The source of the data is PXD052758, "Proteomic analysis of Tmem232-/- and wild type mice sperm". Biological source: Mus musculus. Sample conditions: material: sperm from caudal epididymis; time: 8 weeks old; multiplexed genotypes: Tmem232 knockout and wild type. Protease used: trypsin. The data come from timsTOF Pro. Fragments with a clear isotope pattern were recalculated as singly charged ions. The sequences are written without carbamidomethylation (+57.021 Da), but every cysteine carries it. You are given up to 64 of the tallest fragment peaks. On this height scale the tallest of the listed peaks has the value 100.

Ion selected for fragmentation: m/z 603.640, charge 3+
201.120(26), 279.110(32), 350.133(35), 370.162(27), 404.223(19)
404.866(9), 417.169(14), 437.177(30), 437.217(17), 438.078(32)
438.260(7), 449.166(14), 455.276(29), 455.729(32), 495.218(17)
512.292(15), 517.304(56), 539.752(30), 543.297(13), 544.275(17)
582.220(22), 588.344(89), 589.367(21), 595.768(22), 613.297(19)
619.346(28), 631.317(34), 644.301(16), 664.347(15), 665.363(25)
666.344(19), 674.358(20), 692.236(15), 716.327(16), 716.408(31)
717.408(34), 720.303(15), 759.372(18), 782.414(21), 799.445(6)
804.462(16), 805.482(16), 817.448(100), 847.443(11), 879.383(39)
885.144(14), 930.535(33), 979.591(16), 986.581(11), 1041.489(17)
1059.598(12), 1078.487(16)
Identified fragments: 350.133 [b3], 404.223 [y3], 517.304 [y4], 588.344 [y5], 716.408 [y6], 799.445 [y7-H2O], 817.448 [y7], 879.383 [b8], 930.535 [y8], 1059.598 [y9-H2O]
Best candidate: AYDLPGDFLTQALTQR, probability 90%
Formula: C81H125N21O26; Calculated mass: 1807.9105 Da; Intensity explained: 33%; Bonds covered: 7 of 15; Protein match: E3 UFM1-protein ligase 1 (Ufl1, Q8CCJ3); Protein positions: 145-160; Protein's organism: Mus musculus; Precursor neutral mass: 1807.898 Da